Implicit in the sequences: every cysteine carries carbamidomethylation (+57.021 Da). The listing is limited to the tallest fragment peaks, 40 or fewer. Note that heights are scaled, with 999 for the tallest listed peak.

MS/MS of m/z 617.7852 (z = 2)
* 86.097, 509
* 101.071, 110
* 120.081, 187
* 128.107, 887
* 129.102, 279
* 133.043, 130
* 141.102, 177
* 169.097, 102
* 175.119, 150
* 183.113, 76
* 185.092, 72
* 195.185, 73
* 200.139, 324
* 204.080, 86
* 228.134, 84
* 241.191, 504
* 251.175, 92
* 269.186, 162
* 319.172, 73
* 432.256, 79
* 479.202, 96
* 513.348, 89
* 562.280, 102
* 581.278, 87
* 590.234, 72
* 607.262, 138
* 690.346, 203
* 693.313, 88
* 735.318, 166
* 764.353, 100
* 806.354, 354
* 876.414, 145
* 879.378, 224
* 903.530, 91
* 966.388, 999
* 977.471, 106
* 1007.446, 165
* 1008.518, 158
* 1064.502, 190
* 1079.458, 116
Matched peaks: 175.119 [y_1] | 319.172 [y_3] | 479.202 [y_4] | 607.262 [y_5] | 735.318 [y_6] | 806.354 [y_7] | 966.388 [y_8] | 269.186 [b_2] | 590.234 [y_5-NH3] | 251.175 [b_2-H2O] | 128.107 [a_1] | 241.191 [a_2] | 86.097 [immonium L/I] | 101.071 [immonium Q] | 133.043 [immonium C(cam)]
Best match: (+42.01)-IICAQQCSGR - very high, 99%
Modifications: acetylation on the N-terminus; Molecular formula: C48H83N17O17S2; Calculated mass: 1233.5594 Da; Precursor error: -2.9 ppm; Bond coverage: 7 of 9; Measured neutral mass: 1233.556 Da

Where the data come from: The sample derives from Homo sapiens. Sample details: material: cells; genotype: EGFR Y998A; extract: EGFR immunoprecipitate; method: AP-MS, Q Exactive. The digest was prepared with trypsin. Fragmentation mode: HCD.